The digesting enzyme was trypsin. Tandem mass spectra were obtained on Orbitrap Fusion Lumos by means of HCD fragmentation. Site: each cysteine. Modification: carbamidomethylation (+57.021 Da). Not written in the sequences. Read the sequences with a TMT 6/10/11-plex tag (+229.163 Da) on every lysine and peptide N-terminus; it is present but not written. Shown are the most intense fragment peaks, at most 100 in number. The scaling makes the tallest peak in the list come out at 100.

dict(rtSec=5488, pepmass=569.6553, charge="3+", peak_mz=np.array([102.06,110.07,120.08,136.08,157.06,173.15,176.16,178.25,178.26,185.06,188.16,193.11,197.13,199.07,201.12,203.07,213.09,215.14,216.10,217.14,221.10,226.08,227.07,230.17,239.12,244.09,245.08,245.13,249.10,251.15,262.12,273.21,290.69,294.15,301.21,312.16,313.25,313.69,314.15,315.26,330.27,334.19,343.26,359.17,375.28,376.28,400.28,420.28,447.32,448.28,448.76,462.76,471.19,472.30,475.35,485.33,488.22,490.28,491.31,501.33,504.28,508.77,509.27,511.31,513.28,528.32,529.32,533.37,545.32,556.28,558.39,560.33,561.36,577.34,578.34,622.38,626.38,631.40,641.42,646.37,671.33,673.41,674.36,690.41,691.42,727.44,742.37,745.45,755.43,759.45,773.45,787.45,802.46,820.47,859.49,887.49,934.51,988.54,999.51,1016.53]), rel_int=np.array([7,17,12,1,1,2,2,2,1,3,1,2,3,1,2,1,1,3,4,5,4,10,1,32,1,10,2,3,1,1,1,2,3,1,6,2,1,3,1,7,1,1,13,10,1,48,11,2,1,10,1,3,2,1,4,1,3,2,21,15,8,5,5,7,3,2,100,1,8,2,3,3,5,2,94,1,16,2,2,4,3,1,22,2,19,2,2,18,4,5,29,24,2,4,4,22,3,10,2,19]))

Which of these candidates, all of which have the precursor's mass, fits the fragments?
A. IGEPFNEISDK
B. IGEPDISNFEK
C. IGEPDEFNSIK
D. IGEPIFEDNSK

The answer is A. Compare the matched b and y ions: 13 for A, 5 for B, 5 for C and 5 for D.

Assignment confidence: very strong
Fragment annotation:
376.28 y1
491.31 y2
578.34 y3
691.42 y4
820.47 y5
934.51 y6
343.26 b1
400.28 b2
529.32 b3
626.38 b4
773.45 b5
887.49 b6
1016.53 b7
560.33 y3-H2O
673.41 y4-H2O
802.46 y5-H2O
511.31 b3-H2O
755.43 b5-H2O
999.51 b7-NH3
315.26 a1
501.33 a3
745.45 a5
859.49 a6
988.54 a7
185.06 SD-H2O internal
201.12 IS internal
203.07 SD internal
216.10 NE-CO internal
217.14 PF-CO internal
226.08 NE-H2O internal
244.09 NE internal
245.13 PF internal
262.12 FN internal
359.17 PFN internal
488.22 EPFN internal
102.06 imm. E
120.08 imm. F
230.17 tag ion